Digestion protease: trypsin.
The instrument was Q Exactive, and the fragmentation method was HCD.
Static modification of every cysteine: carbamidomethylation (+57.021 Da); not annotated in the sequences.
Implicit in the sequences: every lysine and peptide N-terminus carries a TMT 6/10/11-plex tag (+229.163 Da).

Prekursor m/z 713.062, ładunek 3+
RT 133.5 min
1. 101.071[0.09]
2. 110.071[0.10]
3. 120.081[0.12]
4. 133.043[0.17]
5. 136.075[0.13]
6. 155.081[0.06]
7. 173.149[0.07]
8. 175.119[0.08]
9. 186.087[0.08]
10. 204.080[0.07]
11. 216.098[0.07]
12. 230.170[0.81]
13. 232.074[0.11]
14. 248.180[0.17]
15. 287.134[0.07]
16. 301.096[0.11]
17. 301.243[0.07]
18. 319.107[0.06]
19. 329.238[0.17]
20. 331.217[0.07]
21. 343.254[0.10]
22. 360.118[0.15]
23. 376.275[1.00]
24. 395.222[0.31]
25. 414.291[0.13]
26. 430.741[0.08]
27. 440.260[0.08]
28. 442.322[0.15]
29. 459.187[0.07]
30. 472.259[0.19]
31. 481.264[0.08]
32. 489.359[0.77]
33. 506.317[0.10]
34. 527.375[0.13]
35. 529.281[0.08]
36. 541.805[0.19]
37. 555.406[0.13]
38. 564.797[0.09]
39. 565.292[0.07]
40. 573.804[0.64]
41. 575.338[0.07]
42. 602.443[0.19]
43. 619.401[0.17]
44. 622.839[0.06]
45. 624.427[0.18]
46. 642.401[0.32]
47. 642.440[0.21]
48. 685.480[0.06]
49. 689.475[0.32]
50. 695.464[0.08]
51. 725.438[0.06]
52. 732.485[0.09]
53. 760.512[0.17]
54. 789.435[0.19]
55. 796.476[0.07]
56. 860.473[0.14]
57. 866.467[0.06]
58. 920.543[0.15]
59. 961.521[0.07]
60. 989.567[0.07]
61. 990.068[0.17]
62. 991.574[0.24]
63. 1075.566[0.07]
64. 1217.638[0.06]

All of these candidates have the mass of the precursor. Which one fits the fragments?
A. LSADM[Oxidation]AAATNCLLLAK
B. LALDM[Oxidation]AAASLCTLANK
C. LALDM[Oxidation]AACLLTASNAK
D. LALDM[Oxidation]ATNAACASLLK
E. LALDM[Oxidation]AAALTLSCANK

Answer: D, LALDM[Oxidation]ATNAACASLLK. Match counts for b and y ions: 2 for A, 7 for B, 7 for C, 16 for D and 7 for E.

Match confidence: 99%
Ion assignments: imm. C(cam) (133.043); cleaved tag (230.170); internal ATN (287.134); internal CAS-H2O (301.096); internal CAS (319.107); b(1) (343.254); y(1) (376.275); b(2) (414.291); y(2) (489.359); b(3) (527.375); y(3) (602.443); b(4) (642.401); y(4) (689.475); b(5)-CH4SO (725.438); y(5) (760.512); b(5) (789.435); b(6)-CH4SO (796.476); b(6) (860.473); y(6) (920.543); b(7) (961.521); y(7) (991.574); b(8) (1075.566); b(10) (1217.638)